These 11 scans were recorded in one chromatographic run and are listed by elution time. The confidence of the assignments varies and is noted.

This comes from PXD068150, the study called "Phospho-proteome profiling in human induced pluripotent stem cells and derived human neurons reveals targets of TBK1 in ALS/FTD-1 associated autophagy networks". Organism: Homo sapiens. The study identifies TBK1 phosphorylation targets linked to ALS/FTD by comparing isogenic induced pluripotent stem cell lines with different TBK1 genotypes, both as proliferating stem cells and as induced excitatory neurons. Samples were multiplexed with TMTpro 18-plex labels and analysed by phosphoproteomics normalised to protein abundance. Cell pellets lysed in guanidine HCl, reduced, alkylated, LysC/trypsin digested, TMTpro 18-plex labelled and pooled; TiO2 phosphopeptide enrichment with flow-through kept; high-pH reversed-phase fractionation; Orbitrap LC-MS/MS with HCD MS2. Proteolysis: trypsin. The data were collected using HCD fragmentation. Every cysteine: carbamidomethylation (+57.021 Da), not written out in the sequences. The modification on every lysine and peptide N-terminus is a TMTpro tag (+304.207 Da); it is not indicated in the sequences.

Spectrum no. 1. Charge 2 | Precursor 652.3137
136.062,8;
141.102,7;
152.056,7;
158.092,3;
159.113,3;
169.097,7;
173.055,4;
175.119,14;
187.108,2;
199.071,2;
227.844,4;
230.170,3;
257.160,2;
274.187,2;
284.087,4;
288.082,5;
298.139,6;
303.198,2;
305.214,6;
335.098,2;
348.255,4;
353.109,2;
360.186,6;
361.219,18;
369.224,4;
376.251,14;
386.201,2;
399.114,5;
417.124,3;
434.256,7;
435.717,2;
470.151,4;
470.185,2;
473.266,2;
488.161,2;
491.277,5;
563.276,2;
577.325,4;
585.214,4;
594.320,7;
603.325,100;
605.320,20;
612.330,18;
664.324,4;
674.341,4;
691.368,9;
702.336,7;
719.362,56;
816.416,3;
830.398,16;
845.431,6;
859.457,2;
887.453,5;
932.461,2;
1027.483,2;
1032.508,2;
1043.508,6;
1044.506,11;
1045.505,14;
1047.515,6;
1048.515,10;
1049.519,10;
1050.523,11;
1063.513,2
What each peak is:
158.092  y1-17
175.119  y1
257.160  y2-17
274.187  y2
305.214  whole tag
348.255  a1
361.219  y3
376.251  b1
563.276  y5
603.325  precursor-98^2
664.324  y6
830.398  y8-98
845.431  b6-98
932.461  b7-98
Leading candidate: APS(ph)TSDSVR [0.95]
Intensity explained: 37% | Cleavages seen: 6 of 8 | From protein: Transcription elongation factor A protein 1 (TCEA1, P23193) | Residues: 133-141

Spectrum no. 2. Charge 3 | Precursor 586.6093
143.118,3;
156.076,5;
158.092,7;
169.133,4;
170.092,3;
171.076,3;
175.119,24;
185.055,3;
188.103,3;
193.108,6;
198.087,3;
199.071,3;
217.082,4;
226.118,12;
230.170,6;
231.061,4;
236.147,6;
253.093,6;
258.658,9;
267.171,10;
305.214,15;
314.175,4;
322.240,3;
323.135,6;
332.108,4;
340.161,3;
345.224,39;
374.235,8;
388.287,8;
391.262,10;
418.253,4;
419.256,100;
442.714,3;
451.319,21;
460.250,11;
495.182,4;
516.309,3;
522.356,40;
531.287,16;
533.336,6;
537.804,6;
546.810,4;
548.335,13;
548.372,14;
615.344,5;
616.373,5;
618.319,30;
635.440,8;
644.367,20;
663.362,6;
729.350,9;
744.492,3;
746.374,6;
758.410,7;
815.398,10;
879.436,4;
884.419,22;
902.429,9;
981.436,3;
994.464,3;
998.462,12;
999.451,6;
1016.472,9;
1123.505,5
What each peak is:
158.092  y1-17
175.119  y1
226.118  PQ internal
305.214  whole tag
340.161  PQN internal
345.224  y3
391.262  a1
419.256  b1
460.250  y4
516.309  b2
531.287  y5
616.373  a3
618.319  y6
644.367  b3
729.350  y7-17
746.374  y7
758.410  b4
815.398  y8-98
902.429  y9-98
1016.472  y10-98
Leading candidate: NPQNSS(ph)QSADGLR [0.80]; NPQNS(ph)SQSADGLR [0.15]
Too few site-determining ions to place the modification firmly.
From protein: Splicing factor U2AF 35 kDa subunit (U2AF1, Q01081) | Residues: 54-66

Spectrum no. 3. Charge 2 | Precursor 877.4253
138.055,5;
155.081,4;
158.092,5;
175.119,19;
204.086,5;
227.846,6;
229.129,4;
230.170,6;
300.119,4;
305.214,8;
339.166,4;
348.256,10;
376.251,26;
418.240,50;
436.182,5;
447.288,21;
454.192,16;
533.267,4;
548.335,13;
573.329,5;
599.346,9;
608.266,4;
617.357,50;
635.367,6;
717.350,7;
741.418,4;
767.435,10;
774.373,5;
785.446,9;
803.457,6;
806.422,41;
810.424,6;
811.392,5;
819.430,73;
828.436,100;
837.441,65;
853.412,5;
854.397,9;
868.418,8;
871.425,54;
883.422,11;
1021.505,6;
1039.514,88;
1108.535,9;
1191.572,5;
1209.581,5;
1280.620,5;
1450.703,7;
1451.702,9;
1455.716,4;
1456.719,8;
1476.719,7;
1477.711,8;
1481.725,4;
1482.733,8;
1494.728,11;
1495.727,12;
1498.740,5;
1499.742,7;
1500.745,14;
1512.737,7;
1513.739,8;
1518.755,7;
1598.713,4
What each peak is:
155.081  PG internal
158.092  y1-17
175.119  y1
229.129  y2-17
300.119  PSD internal
305.214  whole tag
339.166  PGPS internal
348.256  a1
376.251  b1
418.240  y4
447.288  b2
454.192  PGPSD internal
533.267  y5
548.335  b3
617.357  b4-98
717.350  y7
774.373  y8
785.446  b6-98
828.436  precursor-98^2
853.412  y9-18
854.397  y9-17
868.418  precursor-18^2
871.425  y9
883.422  b6
1021.505  y11-18
1039.514  y11
1108.535  y12-98
1209.581  y13-98
1280.620  y14-98
Leading candidate: AATS(ph)PAPGPSDATAR [0.99]
Intensity explained: 58% | Cleavages seen: 10 of 14 | From protein: Zinc finger CCCH domain-containing protein 3 (ZC3H3, Q8IXZ2) | Residues: 807-821

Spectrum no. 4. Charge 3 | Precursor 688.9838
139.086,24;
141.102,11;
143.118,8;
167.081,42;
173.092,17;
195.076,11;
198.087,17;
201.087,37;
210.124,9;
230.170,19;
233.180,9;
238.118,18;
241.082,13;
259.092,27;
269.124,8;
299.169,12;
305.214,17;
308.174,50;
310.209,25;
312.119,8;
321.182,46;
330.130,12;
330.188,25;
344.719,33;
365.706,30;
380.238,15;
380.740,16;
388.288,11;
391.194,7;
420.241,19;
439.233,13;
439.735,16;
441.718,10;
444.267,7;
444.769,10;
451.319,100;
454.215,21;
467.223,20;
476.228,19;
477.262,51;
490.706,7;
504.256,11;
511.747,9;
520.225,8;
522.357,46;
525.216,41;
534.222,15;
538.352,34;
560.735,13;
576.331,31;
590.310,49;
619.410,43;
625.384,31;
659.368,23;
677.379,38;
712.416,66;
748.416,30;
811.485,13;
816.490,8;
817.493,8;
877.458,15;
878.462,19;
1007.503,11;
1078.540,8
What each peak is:
305.214  whole tag
420.241  b1
451.319  y1
538.352  y2
590.310  b3-98
625.384  y3
712.416  y4
811.485  y5
Leading candidate: DTS(ph)PSS(ph)GSAVSSSK [0.35]; DTS(ph)PS(ph)SGSAVSSSK [0.30]; DTS(ph)PSSGS(ph)AVSSSK [0.20]; none of these [0.15]
Too few site-determining ions to place the modification firmly.
From protein: Periphilin-1 (PPHLN1, Q8NEY8) | Residues: 203-216

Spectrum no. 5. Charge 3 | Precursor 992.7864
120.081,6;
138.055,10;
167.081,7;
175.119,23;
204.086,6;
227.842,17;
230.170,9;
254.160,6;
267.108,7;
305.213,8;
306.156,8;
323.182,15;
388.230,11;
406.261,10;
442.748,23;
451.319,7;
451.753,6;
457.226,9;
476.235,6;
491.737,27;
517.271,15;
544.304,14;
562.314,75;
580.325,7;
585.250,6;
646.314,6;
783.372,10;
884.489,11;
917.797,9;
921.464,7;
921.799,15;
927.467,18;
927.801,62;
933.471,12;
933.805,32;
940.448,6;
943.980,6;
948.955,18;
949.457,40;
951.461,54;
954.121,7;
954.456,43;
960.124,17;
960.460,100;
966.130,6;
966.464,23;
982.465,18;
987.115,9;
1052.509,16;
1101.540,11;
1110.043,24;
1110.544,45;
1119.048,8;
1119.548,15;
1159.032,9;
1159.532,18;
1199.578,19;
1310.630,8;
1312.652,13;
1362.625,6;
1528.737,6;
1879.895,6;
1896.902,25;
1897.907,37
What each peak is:
120.081  imm. F
175.119  y1
305.213  whole tag
306.156  PAH internal
388.230  y3
406.261  b1
457.226  b5^2
476.235  y8^2
491.737  b6-98^2
517.271  y4
562.314  b3-98
585.250  PPSSSE internal
646.314  y5
783.372  y6
940.448  y17-17^2
948.955  y17^2
949.457  y17^2 M+1
951.461  y8
960.124  precursor-98^3
982.465  b6-98
987.115  precursor-17^3
1052.509  y9
1110.043  y20-98^2
1110.544  y20-98^2 M+1
1159.032  y20^2
1159.532  y20^2 M+1
1199.578  y10
1312.652  y11
1528.737  y13
1896.902  y17
1897.907  y17 M+1
Leading candidate: TSS(ph)PRS(ph)PPSSSEIFTPAHEENVR [0.95]
Intensity explained: 52% | Cleavages seen: 14 of 22 | From protein: Mapk-regulated corepressor-interacting protein 1 (MCRIP1, C9JLW8) | Residues: 16-38

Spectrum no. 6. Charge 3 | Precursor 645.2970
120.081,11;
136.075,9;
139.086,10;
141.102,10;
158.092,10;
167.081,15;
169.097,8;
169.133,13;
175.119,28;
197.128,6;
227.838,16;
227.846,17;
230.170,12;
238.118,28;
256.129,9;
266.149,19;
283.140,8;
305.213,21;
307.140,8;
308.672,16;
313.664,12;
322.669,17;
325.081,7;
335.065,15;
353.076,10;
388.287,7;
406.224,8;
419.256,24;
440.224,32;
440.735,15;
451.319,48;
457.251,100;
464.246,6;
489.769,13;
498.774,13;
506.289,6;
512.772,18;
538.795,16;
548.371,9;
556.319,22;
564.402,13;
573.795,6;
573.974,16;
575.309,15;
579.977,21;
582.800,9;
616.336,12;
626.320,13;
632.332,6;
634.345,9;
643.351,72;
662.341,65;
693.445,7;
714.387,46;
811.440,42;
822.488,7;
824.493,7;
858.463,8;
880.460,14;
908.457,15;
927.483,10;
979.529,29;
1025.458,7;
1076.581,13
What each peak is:
141.102  PA-28 internal
158.092  y1-17
169.097  PA internal
169.133  PV-28 internal
175.119  y1
197.128  PV internal
238.118  PAS-18 internal
256.129  PAS internal
283.140  PGQ internal
305.213  whole tag
313.664  y6-17^2
406.224  y8^2
419.256  b1
440.224  y4-17
440.735  y9-98^2
457.251  y4
506.289  b2
538.795  y11-98^2
556.319  y5
575.309  b3-18
626.320  y6-17
643.351  y6
662.341  b4-98
714.387  y7
811.440  y8
858.463  b6-98
880.460  y9-98
979.529  y10-98
1025.458  b7-98
1076.581  y11-98
Leading candidate: NSSS(ph)PVS(ph)PASVPGQR [0.65]; NSS(ph)SPVS(ph)PASVPGQR [0.30]
Too few site-determining ions to place the modification firmly.
From protein: Probable E3 ubiquitin-protein ligase IRF2BPL (IRF2BPL, Q9H1B7) | Residues: 656-670

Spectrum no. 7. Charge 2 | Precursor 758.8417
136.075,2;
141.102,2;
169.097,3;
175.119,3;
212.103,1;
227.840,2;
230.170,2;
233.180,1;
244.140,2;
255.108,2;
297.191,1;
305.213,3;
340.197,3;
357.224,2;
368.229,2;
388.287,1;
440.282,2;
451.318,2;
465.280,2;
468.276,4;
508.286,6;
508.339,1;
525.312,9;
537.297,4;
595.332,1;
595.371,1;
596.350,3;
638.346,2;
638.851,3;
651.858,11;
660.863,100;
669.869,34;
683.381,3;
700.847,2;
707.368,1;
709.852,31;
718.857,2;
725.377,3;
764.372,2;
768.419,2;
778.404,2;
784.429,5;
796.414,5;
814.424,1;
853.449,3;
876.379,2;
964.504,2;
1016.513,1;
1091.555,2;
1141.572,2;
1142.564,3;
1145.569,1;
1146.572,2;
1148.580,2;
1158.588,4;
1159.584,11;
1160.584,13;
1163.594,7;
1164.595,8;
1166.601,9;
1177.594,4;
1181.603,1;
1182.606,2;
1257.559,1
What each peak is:
136.075  imm. Y
175.119  y1
244.140  y2-98
305.213  whole tag
357.224  y3-98
440.282  a1
468.276  b1
525.312  y5-98
537.297  b2-98
596.350  y6-98
638.346  b3-98
683.381  y7-98
709.852  precursor-98^2
725.377  b4-98
784.429  y8-98
796.414  b5-98
876.379  b5-18
964.504  b7-98
Leading candidate: YS(ph)TSAPAIS(ph)R [0.98]
Intensity explained: 24% | Cleavages seen: 2 of 9 | From protein: Claudin-6 (CLDN6, P56747) | Residues: 200-209

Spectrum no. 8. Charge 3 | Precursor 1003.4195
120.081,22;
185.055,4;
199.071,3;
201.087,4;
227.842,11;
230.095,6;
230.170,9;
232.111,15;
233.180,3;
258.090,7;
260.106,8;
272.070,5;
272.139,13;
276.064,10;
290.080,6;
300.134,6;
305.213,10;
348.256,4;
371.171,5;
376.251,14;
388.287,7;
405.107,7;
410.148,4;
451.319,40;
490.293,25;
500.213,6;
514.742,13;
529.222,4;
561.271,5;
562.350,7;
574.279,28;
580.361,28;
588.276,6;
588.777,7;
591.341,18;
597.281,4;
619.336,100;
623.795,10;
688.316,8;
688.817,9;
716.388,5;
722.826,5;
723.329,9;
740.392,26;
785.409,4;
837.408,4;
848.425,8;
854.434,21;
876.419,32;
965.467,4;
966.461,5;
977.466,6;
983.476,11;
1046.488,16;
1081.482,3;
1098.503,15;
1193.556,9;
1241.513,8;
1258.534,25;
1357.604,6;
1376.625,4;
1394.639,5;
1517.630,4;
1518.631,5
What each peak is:
120.081  imm. F
201.087  AE internal
230.095  PC-28 internal
232.111  CV-28 internal
258.090  PC internal
260.106  CV internal
272.070  EC-18 internal
276.064  CD internal
290.080  EC internal
305.213  whole tag
348.256  a1
376.251  b1
405.107  CDE internal
451.319  y1
490.293  b2
562.350  y2-18
580.361  y2
591.341  a3
619.336  b3
716.388  b4
740.392  y3
837.408  y4-17
848.425  a5
854.434  y4
876.419  b5
965.467  y5-18
977.466  b6
983.476  y5
1046.488  b7-98
1081.482  y6-17
1098.503  y6
1193.556  b8-98
1241.513  y7-17
1258.534  y7
1357.604  y8
1517.630  y9
1518.631  y9 M+1
Leading candidate: ANEPCTS(ph)FAECVCDENCEK [0.95]
Intensity explained: 73% | Cleavages seen: 15 of 18 | From protein: Nuclear receptor coactivator 4 (NCOA4, Q13772) | Residues: 406-424

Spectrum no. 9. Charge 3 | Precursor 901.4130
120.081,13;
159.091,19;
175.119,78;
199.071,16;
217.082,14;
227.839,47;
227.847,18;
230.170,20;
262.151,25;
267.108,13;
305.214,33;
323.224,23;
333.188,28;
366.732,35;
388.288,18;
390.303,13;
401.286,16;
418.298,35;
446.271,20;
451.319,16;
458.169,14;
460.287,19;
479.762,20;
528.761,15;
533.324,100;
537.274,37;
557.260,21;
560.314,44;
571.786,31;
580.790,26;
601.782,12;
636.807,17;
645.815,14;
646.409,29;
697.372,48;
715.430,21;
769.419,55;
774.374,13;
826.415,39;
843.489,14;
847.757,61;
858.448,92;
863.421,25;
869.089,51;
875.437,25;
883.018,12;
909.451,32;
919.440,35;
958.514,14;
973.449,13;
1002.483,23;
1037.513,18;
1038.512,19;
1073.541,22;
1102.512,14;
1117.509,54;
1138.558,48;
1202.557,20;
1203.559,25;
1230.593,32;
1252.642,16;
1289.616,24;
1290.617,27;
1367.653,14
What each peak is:
175.119  y1
262.151  y2
305.214  whole tag
333.188  y3
390.303  a1
418.298  b1
446.271  y4
533.324  b2
560.314  y5
601.782  y10^2
646.409  b3
697.372  y6
715.430  b4-98
826.415  y7
843.489  b5-98
909.451  y8-64
958.514  b6-98
973.449  y8
1037.513  y9-64
1038.512  y9-64 M+1
1073.541  b7-98
1138.558  y10-64
1202.557  y10
1203.559  y10 M+1
1289.616  b9-98
1290.617  b9-98 M+1
Leading candidate: LDIS(ph)QDDSEITQM(ox)EHNLASR [0.99]
Intensity explained: 44% | Cleavages seen: 12 of 19 | From protein: Protein FAM135A (FAM135A, Q9P2D6) | Residues: 618-637

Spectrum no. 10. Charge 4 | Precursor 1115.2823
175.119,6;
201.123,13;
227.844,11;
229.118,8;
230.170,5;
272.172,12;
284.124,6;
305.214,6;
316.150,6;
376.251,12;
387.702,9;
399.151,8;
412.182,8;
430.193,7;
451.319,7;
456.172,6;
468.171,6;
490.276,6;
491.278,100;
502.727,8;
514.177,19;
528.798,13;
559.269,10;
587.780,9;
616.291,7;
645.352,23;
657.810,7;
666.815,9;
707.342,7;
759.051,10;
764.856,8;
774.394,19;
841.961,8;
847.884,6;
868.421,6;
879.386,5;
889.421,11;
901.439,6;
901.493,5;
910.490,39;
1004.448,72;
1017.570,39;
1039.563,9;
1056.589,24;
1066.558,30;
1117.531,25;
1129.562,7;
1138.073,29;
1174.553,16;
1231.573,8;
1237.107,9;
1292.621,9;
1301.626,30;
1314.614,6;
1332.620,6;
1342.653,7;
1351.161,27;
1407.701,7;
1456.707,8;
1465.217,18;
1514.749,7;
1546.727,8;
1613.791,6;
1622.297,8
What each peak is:
175.119  y1
201.123  TV internal
229.118  DL internal
272.172  y2
284.124  PGE internal
305.214  whole tag
316.150  TVD internal
376.251  b1
399.151  DPGE internal
456.172  PEND internal
491.278  b2
514.177  PGEDD internal
528.798  y9^2
645.352  b4
759.051  y20^3
774.394  b5
841.961  y15^2
889.421  b6
901.493  y16-18^2
910.490  y16^2
1004.448  b7
1039.563  y9-17
1056.589  y9
1117.531  b8
1129.562  y20-17^2
1138.073  y20^2
1174.553  b9
1231.573  b10
1237.107  y22-98^2
1301.626  y23-98^2
1314.614  b11-18
1332.620  b11
1351.161  y24-98^2
1407.701  y25-98^2
1465.217  y26-98^2
1514.749  y27-98^2
1546.727  b13
1622.297  y30-98^2
Leading candidate: ADPGEDDLGGTVDIVES(ph)EPENDHGVELLDQNSSIRVPR [0.99]
Intensity explained: 72% | Cleavages seen: 17 of 37

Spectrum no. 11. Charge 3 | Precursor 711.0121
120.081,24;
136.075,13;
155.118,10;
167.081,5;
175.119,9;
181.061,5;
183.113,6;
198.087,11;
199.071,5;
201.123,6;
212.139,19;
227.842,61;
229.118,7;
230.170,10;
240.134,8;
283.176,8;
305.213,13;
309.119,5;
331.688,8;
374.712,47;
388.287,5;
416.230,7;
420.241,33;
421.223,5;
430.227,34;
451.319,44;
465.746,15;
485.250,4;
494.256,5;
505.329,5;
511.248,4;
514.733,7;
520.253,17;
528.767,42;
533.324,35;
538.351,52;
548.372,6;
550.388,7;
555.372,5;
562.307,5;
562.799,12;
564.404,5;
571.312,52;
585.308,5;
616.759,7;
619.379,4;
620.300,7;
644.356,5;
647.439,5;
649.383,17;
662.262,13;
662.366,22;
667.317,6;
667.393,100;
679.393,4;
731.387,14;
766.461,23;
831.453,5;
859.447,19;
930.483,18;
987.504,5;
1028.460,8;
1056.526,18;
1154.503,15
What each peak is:
201.123  VE-28 internal
229.118  VE internal
305.213  whole tag
420.241  b1
451.319  y1
505.329  a2
533.324  b2
538.351  y2
644.356  b3-18
649.383  y3-18
662.366  b3
667.393  y3
731.387  b4-98
766.461  y4
859.447  b5-98
930.483  b6-98
987.504  b7-98
1028.460  b6
1154.503  b8-98
Leading candidate: DLES(ph)QAGS(ph)LVESK [0.99]
Intensity explained: 44% | Cleavages seen: 8 of 12 | From protein: Rab11 family-interacting protein 1 (RAB11FIP1, Q6WKZ4) | Residues: 751-763